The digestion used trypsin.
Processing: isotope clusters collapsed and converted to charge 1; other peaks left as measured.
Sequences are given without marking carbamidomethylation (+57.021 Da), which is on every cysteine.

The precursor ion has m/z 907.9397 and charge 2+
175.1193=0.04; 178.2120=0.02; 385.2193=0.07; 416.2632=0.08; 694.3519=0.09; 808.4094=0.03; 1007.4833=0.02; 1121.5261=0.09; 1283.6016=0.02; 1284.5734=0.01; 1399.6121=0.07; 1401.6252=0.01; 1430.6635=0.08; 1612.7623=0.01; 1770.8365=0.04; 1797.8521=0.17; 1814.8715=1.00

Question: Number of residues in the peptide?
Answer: It contains 14 residues.

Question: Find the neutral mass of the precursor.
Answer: 1813.865 Da, found by subtracting 1.00728 from the m/z and multiplying the difference by 2.

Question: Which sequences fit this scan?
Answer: RLDFFETPDYDQLR
Posterior probability: 0.99

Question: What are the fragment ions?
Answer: 175.1193 (y(1)), 385.2193 (b(3)), 416.2632 (y(3)), 694.3519 (y(5)), 808.4094 (b(6)), 1007.4833 (y(8)), 1121.5261 (b(9)), 1283.6016 (y(10)), 1399.6121 (b(11)), 1430.6635 (y(11)), 1814.8715 (p)

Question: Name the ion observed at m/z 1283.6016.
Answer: The identity of the m/z 1283.6016 peak is y(10): the last 10 residues (FETPDYDQLR), charge 1+.

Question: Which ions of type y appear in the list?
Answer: y1, y3, y5, y8, y10 and y11.

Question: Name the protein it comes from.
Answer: non-specific serine/threonine protein kinase (SFRICE_016819, A0A2H1V0Z5, Spodoptera frugiperda), residues 370 to 383; it is shared, with other genes numbering 2.

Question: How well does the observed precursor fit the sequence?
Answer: Taking 907.9390 as the calculated m/z, the error equals +0.7 ppm.